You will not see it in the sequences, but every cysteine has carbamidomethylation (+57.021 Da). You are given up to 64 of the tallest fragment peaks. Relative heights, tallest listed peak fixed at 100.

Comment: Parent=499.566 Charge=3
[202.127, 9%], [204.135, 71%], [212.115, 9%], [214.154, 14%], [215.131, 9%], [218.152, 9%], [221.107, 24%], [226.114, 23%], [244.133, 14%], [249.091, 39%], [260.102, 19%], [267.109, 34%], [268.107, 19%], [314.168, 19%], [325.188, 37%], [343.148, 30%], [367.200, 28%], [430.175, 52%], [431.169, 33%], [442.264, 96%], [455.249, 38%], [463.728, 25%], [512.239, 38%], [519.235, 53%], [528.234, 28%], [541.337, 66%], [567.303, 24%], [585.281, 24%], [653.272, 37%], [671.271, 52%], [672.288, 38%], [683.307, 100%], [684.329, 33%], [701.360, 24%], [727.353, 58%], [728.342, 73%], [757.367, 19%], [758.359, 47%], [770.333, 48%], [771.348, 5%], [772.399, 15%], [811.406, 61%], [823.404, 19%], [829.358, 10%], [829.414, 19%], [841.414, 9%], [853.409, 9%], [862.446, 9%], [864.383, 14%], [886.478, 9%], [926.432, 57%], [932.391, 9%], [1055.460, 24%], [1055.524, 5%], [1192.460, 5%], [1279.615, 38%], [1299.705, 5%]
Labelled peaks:
204.135	y2
727.353	y6
671.271	b6
430.175	b3
653.272	b6-18
267.109	b2
684.329	y12^2
367.200	y3
ID: EHYPSGVCTVYGK
Posterior probability: 99%
Next best: none
PTMs: only the fixed ones; Molecular formula: C66H97N17O21S; Monoisotopic mass: 1495.6766 Da; Share of listed intensity explained: 21%; Bonds covered: 7 of 12; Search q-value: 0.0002; Order taken from the database: P4-G6, C8-V10, G12-K13

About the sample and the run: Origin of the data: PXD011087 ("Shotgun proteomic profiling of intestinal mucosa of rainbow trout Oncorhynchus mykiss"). Species: Oncorhynchus mykiss. Rainbow trout were bath-exposed to Yersinia ruckeri biotype 1 (CSF007-82) or biotype 2 (A7959-11), or mock-exposed to sterile broth, and the posterior intestinal mucosa was sampled to profile proteome changes. Pools of three fish form three biological replicates per group; these runs are the information-dependent acquisition runs at 3 days post exposure. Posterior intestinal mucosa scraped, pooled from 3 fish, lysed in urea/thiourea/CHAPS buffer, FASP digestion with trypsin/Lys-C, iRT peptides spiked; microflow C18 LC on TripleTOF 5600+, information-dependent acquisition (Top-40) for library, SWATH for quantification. Sample conditions: material: posterior intestinal mucosa; treatment: Yersinia ruckeri biotype 1 (CSF007-82) bath exposure; time: 3 days post exposure; extract: FASP tryptic digest. The proteins were cleaved with trypsin. The spectra were recorded on TripleTOF 5600.